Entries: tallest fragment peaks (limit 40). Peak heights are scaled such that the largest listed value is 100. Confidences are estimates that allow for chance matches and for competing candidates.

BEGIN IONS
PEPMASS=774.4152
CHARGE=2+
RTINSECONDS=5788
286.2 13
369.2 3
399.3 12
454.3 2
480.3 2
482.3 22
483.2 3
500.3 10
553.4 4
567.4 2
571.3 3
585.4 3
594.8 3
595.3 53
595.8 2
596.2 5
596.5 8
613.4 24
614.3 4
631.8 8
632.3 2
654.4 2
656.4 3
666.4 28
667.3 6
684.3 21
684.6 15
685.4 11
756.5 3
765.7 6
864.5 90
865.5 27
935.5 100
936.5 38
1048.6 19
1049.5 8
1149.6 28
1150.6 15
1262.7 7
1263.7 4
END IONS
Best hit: DGIITIAPLNTYEK
Reliability: 90%
PTMs: none; Elemental formula: C70H114N16O23; Calculated mass: 1546.8243 Da; Explained intensity: 89%; Bond coverage: 6 of 13; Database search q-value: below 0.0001; Precursor neutral mass: 1546.816 Da
Peak annotations: b3 (286.2) | b4 (399.3) | b5-H2O (482.3) | b5-H2O isotope (483.2) | b5 (500.3) | a6 (585.4) | b6-H2O (595.3) | b6 (613.4) | b6 isotope (614.3) | y11++ (631.8) | y5 (654.4) | a7 (656.4) | b7-H2O (666.4) | b7-H2O isotope (667.3) | b7 (684.3) | y7 (864.5) | y7 isotope (865.5) | y8 (935.5) | y8 isotope (936.5) | y9 (1048.6) | y9 isotope (1049.5) | y10 (1149.6) | y10 isotope (1150.6) | y11 (1262.7) | y11 isotope (1263.7)

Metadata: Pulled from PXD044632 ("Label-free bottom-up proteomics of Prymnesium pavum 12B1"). Biological source: Prymnesium parvum. Protease for the digest: trypsin. The fragmentation method was CID, and the measurements were made on Orbitrap Fusion. Fragments were measured at unit resolution, so match them within 0.5 m/z.